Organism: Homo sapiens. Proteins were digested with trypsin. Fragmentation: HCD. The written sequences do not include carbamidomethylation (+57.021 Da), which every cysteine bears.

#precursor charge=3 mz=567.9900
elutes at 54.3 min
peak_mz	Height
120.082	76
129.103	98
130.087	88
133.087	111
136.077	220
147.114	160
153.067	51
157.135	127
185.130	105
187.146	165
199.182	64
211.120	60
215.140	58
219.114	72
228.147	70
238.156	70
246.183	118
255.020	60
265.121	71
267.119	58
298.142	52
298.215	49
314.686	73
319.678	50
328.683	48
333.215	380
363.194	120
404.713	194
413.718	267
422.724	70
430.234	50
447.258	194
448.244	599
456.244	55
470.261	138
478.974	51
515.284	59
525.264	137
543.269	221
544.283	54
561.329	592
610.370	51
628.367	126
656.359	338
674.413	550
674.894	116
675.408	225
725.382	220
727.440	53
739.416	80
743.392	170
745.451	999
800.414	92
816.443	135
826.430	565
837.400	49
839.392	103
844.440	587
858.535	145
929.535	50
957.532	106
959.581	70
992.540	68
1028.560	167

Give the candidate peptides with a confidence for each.
ARPMSLSTIAILN[Deamidated]SVK (prob. 90%)

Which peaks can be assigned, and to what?
129.103,y1-H2O
130.087,y1-NH3
147.114,y1
157.135,IA-CO internal
185.130,IA internal
187.146,TI-CO internal
211.120,b2-NH3
215.140,TI internal
228.147,b2
246.183,y2
298.215,IAI internal
319.678,b6-H2O++
328.683,b6++
333.215,y3
363.194,b7-H2O++
413.718,b8-H2O++
422.724,b8++
430.234,y4-H2O
448.244,y4
456.244,b4
470.261,b9-H2O++
525.264,b5-H2O
543.269,b5
561.329,y5
628.367,a6
656.359,b6
674.413,y6
725.382,b7-H2O
727.440,y7-H2O
743.392,b7
745.451,y7
816.443,a8
826.430,b8-H2O
844.440,b8
858.535,y8
929.535,a9
957.532,b9
959.581,y9
1028.560,b10

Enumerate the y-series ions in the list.
y1, y2, y3, y4, y5, y6, y7, y8 and y9.

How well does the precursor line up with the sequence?
The calculated value is m/z 567.9904, and the resulting error is -0.8 ppm.

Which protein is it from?
Condensin-2 complex subunit D3 (NCAPD3, P42695), residues 1344 to 1359.

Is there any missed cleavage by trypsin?
None present.